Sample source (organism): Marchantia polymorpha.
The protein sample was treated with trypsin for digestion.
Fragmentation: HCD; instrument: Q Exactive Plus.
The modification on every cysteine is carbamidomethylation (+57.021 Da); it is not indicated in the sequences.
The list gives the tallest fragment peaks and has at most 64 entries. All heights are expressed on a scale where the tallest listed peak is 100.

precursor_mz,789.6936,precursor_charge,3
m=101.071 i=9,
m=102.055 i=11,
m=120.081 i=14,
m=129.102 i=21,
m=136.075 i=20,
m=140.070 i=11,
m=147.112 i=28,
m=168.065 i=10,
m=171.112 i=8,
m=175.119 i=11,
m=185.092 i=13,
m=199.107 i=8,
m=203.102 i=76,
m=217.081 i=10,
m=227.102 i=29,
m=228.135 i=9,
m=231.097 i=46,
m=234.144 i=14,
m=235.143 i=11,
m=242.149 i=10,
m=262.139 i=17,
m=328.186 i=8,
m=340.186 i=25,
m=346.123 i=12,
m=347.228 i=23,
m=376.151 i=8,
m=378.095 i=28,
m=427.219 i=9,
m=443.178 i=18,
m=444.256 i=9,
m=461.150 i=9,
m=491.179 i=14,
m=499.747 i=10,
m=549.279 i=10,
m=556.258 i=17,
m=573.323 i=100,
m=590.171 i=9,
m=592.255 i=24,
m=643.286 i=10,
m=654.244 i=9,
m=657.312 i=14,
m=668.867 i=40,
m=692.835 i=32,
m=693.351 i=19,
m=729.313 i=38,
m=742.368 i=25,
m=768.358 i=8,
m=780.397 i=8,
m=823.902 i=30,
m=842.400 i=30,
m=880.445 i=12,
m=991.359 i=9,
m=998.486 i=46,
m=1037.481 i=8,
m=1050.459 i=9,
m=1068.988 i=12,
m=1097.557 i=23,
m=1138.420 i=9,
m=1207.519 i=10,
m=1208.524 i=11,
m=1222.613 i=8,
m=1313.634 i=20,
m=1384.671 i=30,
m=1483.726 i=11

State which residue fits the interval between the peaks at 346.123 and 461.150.
Here the gap is 115.027, a match for aspartate (D) with its residue mass of 115.027.

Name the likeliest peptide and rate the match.
TEDDM(ox)LYVASEVGVLHSNEDK (prob. 0.99)

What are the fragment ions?
147.112: y1, 262.139: y2, 592.255: y5, 729.313: y6, 842.400: y7, 998.486: y9, 499.747: y9^2, 1097.557: y10, 549.279: y10^2, 1313.634: y12, 657.312: y12^2, 1384.671: y13, 692.835: y13^2, 1483.726: y14, 742.368: y14^2, 823.902: y15^2, 880.445: y16^2, 1068.988: y19^2, 231.097: b2, 346.123: b3, 461.150: b4, 129.102: y1-H2O, 590.171: b5-H2O, 203.102: a2, 768.358: prec-CH4SO^3, 171.112: VA internal, 217.081: SE internal, 376.151: DM(ox)L internal, 378.095: DDM(ox) internal, 491.179: DDM(ox)L internal, 102.055: immonium E, 136.075: immonium Y

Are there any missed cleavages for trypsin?
No, none.

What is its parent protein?
glutamate synthase (ferredoxin) (AXG93_3217s1470, A0A176VWF3), residues 488 to 508.

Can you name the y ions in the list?
y1, y2, y5, y6, y7, y9, y10, y12, y13, y14, y15, y16 and y19.